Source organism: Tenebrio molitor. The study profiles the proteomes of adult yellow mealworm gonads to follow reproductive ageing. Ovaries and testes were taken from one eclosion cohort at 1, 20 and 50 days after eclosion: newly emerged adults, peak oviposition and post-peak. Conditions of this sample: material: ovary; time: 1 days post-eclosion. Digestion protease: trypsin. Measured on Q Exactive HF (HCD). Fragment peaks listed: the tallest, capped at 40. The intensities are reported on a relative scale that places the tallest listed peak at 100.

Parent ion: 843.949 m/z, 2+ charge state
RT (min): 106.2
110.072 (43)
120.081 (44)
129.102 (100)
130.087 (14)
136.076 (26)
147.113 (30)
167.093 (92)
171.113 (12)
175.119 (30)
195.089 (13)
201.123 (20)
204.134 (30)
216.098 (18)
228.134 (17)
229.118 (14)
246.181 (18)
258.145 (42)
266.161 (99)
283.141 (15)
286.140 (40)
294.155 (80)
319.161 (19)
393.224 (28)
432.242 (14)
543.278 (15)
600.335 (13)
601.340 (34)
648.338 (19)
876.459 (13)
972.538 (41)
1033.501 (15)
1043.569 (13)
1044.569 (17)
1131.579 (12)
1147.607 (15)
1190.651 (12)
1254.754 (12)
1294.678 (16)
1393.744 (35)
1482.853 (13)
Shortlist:
- [+57.0215]-HVVFGTIVEGMDVVK - possible, 45%
- H[+57.0215]VVFGTIVEGMDVVK - possible, 45%
Source protein: peptidylprolyl isomerase (GEV33_011488, A0A8J6HAP7)
Taxon: Tenebrio molitor
Neutral mass: 1685.883 Da
Peak identities for the leading candidate: {"Imm-H": 110.072, "Imm-F": 120.081, "y1-H2O": 129.102, "y1-NH3": 130.087, "y1": 147.113, "a1": 167.093, "b1": 195.089, "int(VE-CO)": 201.123, "int(VE)": 229.118, "y2": 246.181, "a2": 266.161, "int(VEG)": 286.140, "b2": 294.155, "b3": 393.224, "y6": 648.338, "y8": 876.459, "y11": 1147.607, "y12": 1294.678, "y13": 1393.744}